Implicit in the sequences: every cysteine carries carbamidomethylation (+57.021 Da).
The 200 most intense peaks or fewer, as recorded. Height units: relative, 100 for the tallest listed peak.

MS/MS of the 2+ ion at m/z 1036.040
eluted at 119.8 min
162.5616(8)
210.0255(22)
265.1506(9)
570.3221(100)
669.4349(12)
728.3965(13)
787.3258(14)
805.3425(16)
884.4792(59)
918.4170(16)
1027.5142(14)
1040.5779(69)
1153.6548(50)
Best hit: SMTDEQLIIGVGVSAPPAGTK (confidence 90%)
Modifications: none
Formula: C89H151N23O31S
Calculated mass: 2070.0667 Da
Share of listed intensity explained: 87%
Bonds covered: 6 of 20
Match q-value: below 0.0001
Residues whose order the peaks leave open: S1-L7, G10-V11, G12-V13, S14-A15, P16-K21
Peaks accounted for: y6 570.3221 | y8 728.3965 | b7-H2O 787.3258 | b7 805.3425 | y10 884.4792 | b8 918.4170 | p-NH3²⁺ 1027.5142 | y12 1040.5779 | y13 1153.6548

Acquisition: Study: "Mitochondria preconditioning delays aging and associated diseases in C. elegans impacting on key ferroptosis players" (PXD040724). The sample material stems from Caenorhabditis elegans. The study asks whether mild iron depletion, through frataxin silencing or the iron chelator bipyridine, protects C. elegans against hypoxia-, age- and proteotoxicity-induced neuromuscular decline, possibly by counteracting ferroptosis. Proteomics of worm lysates was used to examine the mechanism. Conditions of this sample: material: whole worms; extract: tryptic digest of worm lysate. The sample was digested using trypsin. What were the spectra measured on? Q Exactive.